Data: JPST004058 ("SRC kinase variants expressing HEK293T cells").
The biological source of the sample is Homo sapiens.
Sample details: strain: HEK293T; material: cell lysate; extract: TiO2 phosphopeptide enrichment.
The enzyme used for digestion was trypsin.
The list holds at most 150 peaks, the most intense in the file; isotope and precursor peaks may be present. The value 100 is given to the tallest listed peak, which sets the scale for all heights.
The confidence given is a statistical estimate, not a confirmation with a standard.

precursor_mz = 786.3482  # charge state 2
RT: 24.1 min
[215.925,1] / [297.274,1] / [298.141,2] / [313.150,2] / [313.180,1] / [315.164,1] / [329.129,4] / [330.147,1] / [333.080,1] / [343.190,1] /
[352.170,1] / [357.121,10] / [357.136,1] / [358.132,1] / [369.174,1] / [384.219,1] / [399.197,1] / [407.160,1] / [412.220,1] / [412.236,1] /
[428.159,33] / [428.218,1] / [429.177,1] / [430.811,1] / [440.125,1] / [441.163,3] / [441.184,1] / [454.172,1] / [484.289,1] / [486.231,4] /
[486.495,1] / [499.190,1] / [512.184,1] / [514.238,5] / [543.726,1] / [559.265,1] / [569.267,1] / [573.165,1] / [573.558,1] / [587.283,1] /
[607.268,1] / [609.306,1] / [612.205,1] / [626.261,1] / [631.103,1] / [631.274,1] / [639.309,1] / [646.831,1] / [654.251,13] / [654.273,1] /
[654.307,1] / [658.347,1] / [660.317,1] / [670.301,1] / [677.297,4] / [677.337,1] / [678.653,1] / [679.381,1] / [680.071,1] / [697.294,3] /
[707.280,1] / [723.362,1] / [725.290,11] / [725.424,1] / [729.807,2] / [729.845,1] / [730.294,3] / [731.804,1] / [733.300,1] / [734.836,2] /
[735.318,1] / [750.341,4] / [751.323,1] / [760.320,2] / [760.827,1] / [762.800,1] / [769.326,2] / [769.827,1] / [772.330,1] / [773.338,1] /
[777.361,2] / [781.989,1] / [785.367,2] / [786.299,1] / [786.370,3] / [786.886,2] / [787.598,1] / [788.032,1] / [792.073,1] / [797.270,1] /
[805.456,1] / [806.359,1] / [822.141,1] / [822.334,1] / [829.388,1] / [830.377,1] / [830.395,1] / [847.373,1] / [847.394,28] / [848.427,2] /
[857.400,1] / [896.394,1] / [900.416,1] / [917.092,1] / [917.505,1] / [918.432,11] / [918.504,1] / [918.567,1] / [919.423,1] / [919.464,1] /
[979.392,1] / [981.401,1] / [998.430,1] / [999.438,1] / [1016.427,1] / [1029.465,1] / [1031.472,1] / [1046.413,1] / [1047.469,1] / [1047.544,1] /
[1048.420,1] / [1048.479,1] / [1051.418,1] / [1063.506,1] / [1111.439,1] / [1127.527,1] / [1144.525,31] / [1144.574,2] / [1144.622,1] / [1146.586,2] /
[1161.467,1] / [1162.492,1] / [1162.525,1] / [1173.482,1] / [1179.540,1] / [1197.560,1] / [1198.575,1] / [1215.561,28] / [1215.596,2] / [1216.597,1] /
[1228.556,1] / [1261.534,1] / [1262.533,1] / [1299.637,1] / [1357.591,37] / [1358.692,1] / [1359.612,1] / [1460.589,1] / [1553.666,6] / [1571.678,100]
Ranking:
1. IY[Phospho]APEAPYTSHDK - 0.99
Modifications: phosphorylation on Y2 | Calculated mass: 1570.6705 Da | Mass error: +7.2 ppm | Share of listed intensity explained: 65% | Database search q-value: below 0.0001 | Protein: Sister chromatid cohesion protein PDS5 homolog A (PDS5A, Q29RF7) | Protein positions: 100-112 | Taxon: Homo sapiens | Order not fixed by the main ion series: H11-K13
Labelled peaks:
298.141 → internal APE
329.129 → a2+
357.121 → b2+
369.174 → internal APEA
399.197 → y3+
428.159 → b3+
486.231 → y4+
569.267 → y5-H2O+
587.283 → y5+
626.261 → a5+
654.251 → b5+
697.294 → a6+
707.280 → b6-H2O+
725.290 → b6+
729.807 → y12++
750.341 → y6+
829.388 → y7-H2O+
830.395 → y7-H2O+ isotope
847.394 → y7+
900.416 → y8-H2O+
918.432 → y8+
1029.465 → y9-H2O+
1047.469 → y9+
1048.479 → y9+ isotope
1144.525 → y10+
1173.482 → b10+
1197.560 → y11-H2O+
1215.561 → y11+
1571.678 → precursor+